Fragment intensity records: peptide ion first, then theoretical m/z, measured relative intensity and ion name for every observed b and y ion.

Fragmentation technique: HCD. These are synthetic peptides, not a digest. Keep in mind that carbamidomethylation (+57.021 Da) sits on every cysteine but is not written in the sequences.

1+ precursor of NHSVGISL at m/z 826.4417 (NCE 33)
219.134 5 y2
252.109 100 b2
339.141 45 b3
438.210 14 b4
495.231 36 b5
575.340 2 y6
608.315 26 b6
695.347 7 b7
712.399 6 y7

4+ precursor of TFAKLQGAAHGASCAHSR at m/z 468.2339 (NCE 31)
175.119 17 y1
200.109 9 y3²⁺
249.123 55 b2
262.151 44 y2
320.160 17 b3
328.147 35 y9³⁺
359.158 10 y6²⁺
394.512 6 y12³⁺
399.210 34 y3
423.188 40 y8²⁺
470.247 29 y4
474.893 7 y14³⁺
491.717 70 y9²⁺
517.592 48 y15³⁺
527.236 22 y10²⁺
541.271 68 y16³⁺
562.754 6 y11²⁺
590.294 36 y17³⁺
591.265 82 y12²⁺
630.278 25 y5
655.294 31 y13²⁺
711.836 100 y14²⁺
717.310 41 y6
775.884 9 y15²⁺
788.347 22 y7
845.368 78 y8
982.427 9 y9

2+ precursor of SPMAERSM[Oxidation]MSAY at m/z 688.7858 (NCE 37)
182.081 100 y1
185.092 58 b2
253.118 30 y2
316.133 16 b3
336.660 5 b6²⁺
340.150 6 y3
380.176 8 b7²⁺
387.170 11 b4
453.694 23 b8²⁺
516.212 5 b5
519.214 8 b9²⁺
562.730 2 b10²⁺
672.313 15 b6
759.345 13 b7
861.359 3 y7
906.381 22 b8
990.402 6 y8
1037.421 7 b9
1061.439 15 y9
1124.453 4 b10
1192.479 7 y10
1195.490 3 b11

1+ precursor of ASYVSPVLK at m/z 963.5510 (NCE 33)
147.113 6 y1
260.197 44 y2
322.140 25 b3
359.265 6 y3
421.208 14 b4
456.318 100 y4
508.240 12 b5
543.350 40 y5
605.293 8 b6
642.419 9 y6
704.361 8 b7
805.482 4 y7
817.445 4 b8

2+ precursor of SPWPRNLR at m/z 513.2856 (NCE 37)
175.119 100 y1
185.092 79 b2
288.203 14 y2
328.204 47 y5²⁺
371.171 22 b3
402.246 17 y3
421.243 24 y6²⁺
469.770 49 y7²⁺
624.325 3 b5
655.400 37 y5
738.368 17 b6
841.479 11 y6
851.452 16 b7